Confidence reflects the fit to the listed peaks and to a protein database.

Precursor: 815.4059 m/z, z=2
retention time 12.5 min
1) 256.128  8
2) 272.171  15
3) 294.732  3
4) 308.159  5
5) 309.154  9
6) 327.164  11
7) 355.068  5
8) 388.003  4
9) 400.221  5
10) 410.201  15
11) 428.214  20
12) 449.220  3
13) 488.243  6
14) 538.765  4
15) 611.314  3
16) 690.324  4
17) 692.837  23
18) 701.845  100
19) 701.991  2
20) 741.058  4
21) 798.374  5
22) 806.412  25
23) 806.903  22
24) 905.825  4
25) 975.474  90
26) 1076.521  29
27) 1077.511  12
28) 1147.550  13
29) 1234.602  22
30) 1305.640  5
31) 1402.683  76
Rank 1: QVPASATPTSTSTEPR
Assignment confidence: highly likely, 90%
Close rivals: none in contention
PTMs: none | Calculated monoisotopic mass: 1628.8006 Da | Backbone bonds with an ion: 7 of 15 | From protein: Lipoprotein (MXAN_5737, Q1D0E9) | Position in protein: 20-35 | Organism: Myxococcus xanthus | Observed mass: 1628.797 Da
Peak assignments: 256.128 is internal-PAS | 272.171 is y2 | 308.159 is b3-NH3 | 428.214 is internal-PASAT | 488.243 is y9(2+) | 538.765 is y10(2+) | 692.837 is y14-H2O(2+) | 701.845 is y14(2+) | 806.412 is parent-H2O(2+) | 806.903 is parent-NH3(2+) | 975.474 is y9 | 1076.521 is y10 | 1147.550 is y11 | 1234.602 is y12 | 1305.640 is y13 | 1402.683 is y14

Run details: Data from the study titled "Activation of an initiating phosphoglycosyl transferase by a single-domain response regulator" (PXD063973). The sample is from Myxococcus xanthus DK 1622. Sample conditions: strain: DK1622 background; material: cells. The proteins underwent trypsin digestion. These are HCD spectra acquired on Orbitrap Exploris 480.